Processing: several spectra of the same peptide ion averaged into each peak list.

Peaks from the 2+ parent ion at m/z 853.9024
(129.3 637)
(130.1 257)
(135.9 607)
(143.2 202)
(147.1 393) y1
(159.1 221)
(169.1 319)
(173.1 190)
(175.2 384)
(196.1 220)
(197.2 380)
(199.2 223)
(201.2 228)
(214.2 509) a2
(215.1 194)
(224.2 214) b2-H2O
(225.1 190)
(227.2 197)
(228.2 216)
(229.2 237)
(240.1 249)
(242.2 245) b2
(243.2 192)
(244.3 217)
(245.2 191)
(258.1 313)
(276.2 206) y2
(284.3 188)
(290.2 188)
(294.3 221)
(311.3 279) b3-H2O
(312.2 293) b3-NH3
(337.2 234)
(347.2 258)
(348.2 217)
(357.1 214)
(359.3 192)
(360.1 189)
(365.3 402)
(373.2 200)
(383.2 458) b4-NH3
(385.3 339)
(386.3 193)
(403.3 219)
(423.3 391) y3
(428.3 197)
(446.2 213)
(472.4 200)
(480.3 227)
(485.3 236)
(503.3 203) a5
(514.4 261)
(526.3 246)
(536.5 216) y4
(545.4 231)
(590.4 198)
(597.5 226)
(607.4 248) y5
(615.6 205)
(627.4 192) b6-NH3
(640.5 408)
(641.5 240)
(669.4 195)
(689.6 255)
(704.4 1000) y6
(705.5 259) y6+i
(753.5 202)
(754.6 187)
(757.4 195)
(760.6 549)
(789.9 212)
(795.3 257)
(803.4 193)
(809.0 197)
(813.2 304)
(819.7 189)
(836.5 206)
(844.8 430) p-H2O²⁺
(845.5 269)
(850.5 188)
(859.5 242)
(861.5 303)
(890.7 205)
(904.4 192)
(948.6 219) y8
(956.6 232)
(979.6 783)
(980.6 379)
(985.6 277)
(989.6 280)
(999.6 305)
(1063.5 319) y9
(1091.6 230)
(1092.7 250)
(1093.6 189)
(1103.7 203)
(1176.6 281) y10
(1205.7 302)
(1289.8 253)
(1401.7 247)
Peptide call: QLSAMLDEDPALM[Oxidation]EK
Probability: 0.99
Other candidates: nothing close
Elemental formula: C71H119N17O27S2 | Matched intensity: 23% | Bonds covered: 10 of 14

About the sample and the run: Sample from Zea mays. The experiment used HCD for fragmentation. Fragment masses are of low resolution, good to about 0.5 m/z.